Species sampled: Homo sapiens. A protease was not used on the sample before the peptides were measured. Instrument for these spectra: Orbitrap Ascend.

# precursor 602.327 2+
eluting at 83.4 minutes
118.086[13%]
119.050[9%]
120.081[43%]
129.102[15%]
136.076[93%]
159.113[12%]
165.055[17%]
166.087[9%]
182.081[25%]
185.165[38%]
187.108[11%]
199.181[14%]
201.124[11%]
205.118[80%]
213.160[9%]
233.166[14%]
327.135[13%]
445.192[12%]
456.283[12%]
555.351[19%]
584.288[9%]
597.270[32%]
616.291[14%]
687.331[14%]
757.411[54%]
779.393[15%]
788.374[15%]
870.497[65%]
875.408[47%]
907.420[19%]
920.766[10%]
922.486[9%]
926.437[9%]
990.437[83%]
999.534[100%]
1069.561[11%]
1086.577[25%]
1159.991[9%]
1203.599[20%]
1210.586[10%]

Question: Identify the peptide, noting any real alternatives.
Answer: KVLDVSDLESV (99%)

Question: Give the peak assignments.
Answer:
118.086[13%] y1
119.050[9%] unknown
120.081[43%] unknown
129.102[15%] unknown
136.076[93%] unknown
159.113[12%] unknown
165.055[17%] unknown
166.087[9%] unknown
182.081[25%] unknown
185.165[38%] unknown
187.108[11%] y2-18
199.181[14%] unknown
201.124[11%] unknown
205.118[80%] y2
213.160[9%] unknown
233.166[14%] unknown
327.135[13%] unknown
445.192[12%] int SDLE
456.283[12%] b4
555.351[19%] b5
584.288[9%] unknown
597.270[32%] unknown
616.291[14%] unknown
687.331[14%] unknown
757.411[54%] b7
779.393[15%] unknown
788.374[15%] unknown
870.497[65%] b8
875.408[47%] unknown
907.420[19%] unknown
920.766[10%] unknown
922.486[9%] unknown
926.437[9%] unknown
990.437[83%] unknown
999.534[100%] b9
1069.561[11%] unknown
1086.577[25%] b10
1159.991[9%] unknown
1203.599[20%] unknown
1210.586[10%] unknown

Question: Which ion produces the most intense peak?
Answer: That's b9 at m/z 999.534, in other words the first 9 residues (KVLDVSDLE), charge 1+.

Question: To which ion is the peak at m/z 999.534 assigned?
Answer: You are looking at b9 at m/z 999.534, which corresponds to the first 9 residues (KVLDVSDLE), charge 1+.

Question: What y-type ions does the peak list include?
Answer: y1 and y2.